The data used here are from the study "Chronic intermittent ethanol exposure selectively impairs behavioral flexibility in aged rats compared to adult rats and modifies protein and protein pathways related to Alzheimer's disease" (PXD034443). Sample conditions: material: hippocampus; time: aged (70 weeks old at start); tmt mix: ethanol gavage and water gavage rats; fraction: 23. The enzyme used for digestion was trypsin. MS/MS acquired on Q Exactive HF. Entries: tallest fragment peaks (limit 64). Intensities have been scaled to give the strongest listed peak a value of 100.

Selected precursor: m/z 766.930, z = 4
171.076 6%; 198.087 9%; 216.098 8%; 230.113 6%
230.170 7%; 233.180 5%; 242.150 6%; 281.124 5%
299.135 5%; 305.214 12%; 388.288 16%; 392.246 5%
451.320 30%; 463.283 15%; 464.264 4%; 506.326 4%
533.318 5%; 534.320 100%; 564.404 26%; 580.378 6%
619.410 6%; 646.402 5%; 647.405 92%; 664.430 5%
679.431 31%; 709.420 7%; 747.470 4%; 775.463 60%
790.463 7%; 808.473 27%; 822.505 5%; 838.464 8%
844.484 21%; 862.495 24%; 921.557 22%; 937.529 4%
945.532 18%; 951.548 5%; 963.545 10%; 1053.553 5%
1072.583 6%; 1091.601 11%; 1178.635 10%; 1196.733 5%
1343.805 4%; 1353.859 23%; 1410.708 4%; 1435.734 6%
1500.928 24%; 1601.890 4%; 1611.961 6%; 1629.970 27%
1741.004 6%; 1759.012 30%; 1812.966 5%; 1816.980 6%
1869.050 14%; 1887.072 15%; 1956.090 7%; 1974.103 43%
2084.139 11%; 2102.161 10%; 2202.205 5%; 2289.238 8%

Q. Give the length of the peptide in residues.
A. The peptide is 19 residues long.

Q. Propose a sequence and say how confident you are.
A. (tmtpro)-SAALQSTQSQEEFK(tmtpro)LEDLK(tmtpro) [99%]

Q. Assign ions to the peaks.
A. {"internal QS-H2O": 198.087, "internal QS": 216.098, "internal TQ": 230.113, "internal LQ": 242.150, "whole tag": 305.214, "b1": 392.246, "y1": 451.320, "b2": 463.283, "a3": 506.326, "b3": 534.320, "y2": 564.404, "internal FK(tmtpro)": 580.378, "a4": 619.410, "b4": 647.405, "y3": 679.431, "internal EFK(tmtpro)": 709.420, "a5": 747.470, "b5": 775.463, "y4-H2O": 790.463, "y4": 808.473, "internal EFK(tmtpro)L": 822.505, "internal EEFK(tmtpro)": 838.464, "b6-H2O": 844.484, "b6": 862.495, "y5": 921.557, "b7-H2O": 945.532, "b7": 963.545, "b14(2+)": 1072.583, "b8": 1091.601, "b9": 1178.635, "y6": 1353.859, "b11": 1435.734, "y7": 1500.928, "y8-H2O": 1611.961, "y8": 1629.970, "y9-H2O": 1741.004, "y9": 1759.012, "y10-H2O": 1869.050, "y10": 1887.072, "y11-H2O": 1956.090, "y11": 1974.103, "y12-H2O": 2084.139, "y12": 2102.161}

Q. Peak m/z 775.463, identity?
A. For m/z 775.463, the assignment is b5: the first 5 residues (SAALQ), charge 1+.

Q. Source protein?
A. Axin interactor, dorsalization-associated protein (Aida, B1WBV1), residues 74 to 92; number of other genes with the same peptide: 1.